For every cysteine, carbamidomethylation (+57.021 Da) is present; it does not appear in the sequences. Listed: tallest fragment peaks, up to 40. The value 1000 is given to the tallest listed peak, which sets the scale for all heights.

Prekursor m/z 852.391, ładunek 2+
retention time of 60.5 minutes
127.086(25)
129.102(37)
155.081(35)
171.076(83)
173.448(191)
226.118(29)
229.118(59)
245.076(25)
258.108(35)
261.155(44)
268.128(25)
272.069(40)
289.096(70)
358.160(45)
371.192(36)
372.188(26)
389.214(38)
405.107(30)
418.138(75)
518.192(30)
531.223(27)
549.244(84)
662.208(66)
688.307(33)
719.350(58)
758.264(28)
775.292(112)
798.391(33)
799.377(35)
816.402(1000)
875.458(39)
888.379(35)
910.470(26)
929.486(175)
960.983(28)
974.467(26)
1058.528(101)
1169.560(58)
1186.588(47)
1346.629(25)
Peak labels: 261.16: y3 +GGK, 389.21: y4 +Q, 549.24: y5 +C, 719.35: y7 +GL, 816.40: y8 +P, 929.49: y9 +L, 1058.53: y10 +E, 1186.59: y11 +Q, 1346.63: y12 +C, 229.12: b2 +ID, 358.16: b3 +E, 518.19: b4 +C, 775.29: b6 +QE, 888.38: b7 +L, 129.10: y1-18, 372.19: y4-17, 799.38: y8-17, 1169.56: y11-17, 758.26: b6-17, 127.09: internal-PG-28, 155.08: internal-PG, 245.08: internal-DE, 258.11: internal-QE, 289.10: internal-CQ, 371.19: internal-QEL, 405.11: internal-DEC, 418.14: internal-ECQ, 531.22: internal-CQEL
Peptide call: IDECQELPGLCQGGK 99%
Theoretical neutral mass: 1702.7655 Da; Explained intensity: 79%; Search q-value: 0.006; Termini: one end was not made by the enzyme; Order not fixed by the main ion series: I1-D2, G9-L10, G13-K15

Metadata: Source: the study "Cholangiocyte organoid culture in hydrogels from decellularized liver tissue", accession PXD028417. Sample origin: Homo sapiens. Recorded for this sample: run type: medium control; material: liver extracellular matrix hydrogel without cells; medium: human liver extracellular matrix hydrogel. Proteolytic enzyme: trypsin. Run on Orbitrap Fusion, fragmented with HCD.